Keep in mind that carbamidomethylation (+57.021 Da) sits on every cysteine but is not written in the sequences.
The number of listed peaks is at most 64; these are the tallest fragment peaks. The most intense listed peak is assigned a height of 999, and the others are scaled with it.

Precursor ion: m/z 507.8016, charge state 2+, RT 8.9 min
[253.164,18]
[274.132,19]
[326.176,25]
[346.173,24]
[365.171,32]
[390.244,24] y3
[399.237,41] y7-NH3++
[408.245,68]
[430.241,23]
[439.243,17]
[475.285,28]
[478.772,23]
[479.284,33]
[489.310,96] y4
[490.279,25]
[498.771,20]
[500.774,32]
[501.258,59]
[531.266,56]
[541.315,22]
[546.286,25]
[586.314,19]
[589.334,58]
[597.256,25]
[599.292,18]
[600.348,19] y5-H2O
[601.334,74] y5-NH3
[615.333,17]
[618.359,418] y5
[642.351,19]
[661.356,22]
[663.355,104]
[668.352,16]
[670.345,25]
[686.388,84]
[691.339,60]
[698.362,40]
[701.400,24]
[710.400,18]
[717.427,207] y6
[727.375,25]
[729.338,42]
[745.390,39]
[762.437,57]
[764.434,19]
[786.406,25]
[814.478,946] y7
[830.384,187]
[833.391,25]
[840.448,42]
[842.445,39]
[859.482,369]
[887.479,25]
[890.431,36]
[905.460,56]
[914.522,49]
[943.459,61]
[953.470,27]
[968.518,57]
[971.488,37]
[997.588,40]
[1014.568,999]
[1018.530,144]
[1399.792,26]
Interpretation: TVPVEVSRK
P(correct): 99%
PTMs: none | Elemental formula: C44H79N13O14 | Calculated mass: 1013.5869 Da | Precursor error: +1.7 ppm | Share of listed intensity explained: 34% | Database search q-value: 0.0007 | From protein: Clusterin (CLU, P10909) | Peptide ends: one end was not made by the enzyme

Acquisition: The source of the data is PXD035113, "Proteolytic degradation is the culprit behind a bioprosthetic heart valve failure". Organism of origin: Homo sapiens. Enzyme: trypsin. Instrument = maXis.